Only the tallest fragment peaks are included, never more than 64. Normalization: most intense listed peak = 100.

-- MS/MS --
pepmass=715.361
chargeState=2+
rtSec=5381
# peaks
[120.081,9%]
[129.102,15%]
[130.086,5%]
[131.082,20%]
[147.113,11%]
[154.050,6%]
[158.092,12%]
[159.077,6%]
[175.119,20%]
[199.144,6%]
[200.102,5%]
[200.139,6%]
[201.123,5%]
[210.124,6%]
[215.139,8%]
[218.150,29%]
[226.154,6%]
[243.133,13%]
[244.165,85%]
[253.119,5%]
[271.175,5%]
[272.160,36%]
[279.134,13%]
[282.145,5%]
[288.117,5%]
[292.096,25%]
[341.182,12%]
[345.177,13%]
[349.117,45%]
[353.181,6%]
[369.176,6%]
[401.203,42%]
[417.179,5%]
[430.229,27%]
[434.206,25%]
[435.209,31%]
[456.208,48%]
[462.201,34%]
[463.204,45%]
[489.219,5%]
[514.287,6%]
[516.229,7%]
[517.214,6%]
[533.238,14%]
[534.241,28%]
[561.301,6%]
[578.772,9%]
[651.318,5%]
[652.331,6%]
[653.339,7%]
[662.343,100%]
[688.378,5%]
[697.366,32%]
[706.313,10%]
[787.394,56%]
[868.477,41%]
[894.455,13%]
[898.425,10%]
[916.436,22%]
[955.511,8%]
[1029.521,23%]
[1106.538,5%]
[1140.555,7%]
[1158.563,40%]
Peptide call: (cam)-TLEIEPENQTAK
Confidence: 80%
Alternatives: something unlisted - 20%
Neutral mass: 1428.707 Da
Peak annotations:
129.102 → y1-H2O
130.086 → y1-NH3
131.082 → a1
147.113 → y1
159.077 → b1
200.139 → y2-H2O
201.123 → y2-NH3
218.150 → y2
244.165 → a2
272.160 → b2
401.203 → b3
430.229 → y4-NH3
514.287 → b4
561.301 → y5
787.394 → y7
898.425 → y8-H2O
916.436 → y8
1029.521 → y9
1140.555 → y10-H2O
1158.563 → y10

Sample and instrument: Recorded for this sample: organism: Synechococcus; treatment: cyanophage infection. Protein digestion was performed with trypsin. Mass spectrometer: Q Exactive. Fragmentation method: HCD.